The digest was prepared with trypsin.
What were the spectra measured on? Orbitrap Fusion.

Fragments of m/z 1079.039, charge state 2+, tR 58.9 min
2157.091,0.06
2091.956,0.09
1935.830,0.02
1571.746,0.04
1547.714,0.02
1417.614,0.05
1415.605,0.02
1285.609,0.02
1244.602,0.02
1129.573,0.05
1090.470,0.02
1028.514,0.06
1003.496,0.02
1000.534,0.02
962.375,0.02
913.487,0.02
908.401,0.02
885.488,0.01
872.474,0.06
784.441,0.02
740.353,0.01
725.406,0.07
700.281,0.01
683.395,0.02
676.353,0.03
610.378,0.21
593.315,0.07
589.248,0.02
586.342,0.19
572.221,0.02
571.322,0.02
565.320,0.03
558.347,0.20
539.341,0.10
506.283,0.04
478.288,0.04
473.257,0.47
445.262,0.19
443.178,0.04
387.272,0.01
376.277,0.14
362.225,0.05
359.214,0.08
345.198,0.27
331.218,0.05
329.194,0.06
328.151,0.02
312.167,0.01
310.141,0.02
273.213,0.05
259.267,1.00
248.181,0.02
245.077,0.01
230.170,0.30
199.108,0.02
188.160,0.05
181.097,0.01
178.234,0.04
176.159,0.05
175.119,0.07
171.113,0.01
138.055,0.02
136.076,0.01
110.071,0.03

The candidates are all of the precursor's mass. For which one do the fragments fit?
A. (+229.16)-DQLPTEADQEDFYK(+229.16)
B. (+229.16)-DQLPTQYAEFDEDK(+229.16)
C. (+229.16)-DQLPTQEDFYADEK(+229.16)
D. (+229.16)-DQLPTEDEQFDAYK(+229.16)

D
Count the b and y ions that match: 10 for A, 7 for B, 7 for C and 18 for D.

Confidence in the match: very strong
Annotation:
* 376.28 = y1
* 539.34 = y2
* 610.38 = y3
* 725.41 = y4
* 872.47 = y5
* 1000.53 = y6
* 1129.57 = y7
* 1244.60 = y8
* 1571.75 = y11
* 345.20 = b1
* 473.26 = b2
* 586.34 = b3
* 683.40 = b4
* 784.44 = b5
* 913.49 = b6
* 1028.51 = b7
* 1285.61 = b9
* 1547.71 = b11
* 445.26 = a2
* 558.35 = a3
* 885.49 = a6
* 2157.09 = prec
* 171.11 = internal PT-28
* 181.10 = internal PT-18
* 199.11 = internal PT
* 245.08 = internal ED
* 310.14 = internal PTE-18
* 328.15 = internal PTE
* 443.18 = internal PTED
* 572.22 = internal PTEDE
* 700.28 = internal PTEDEQ
* 136.08 = immonium Y
* 230.17 = whole tag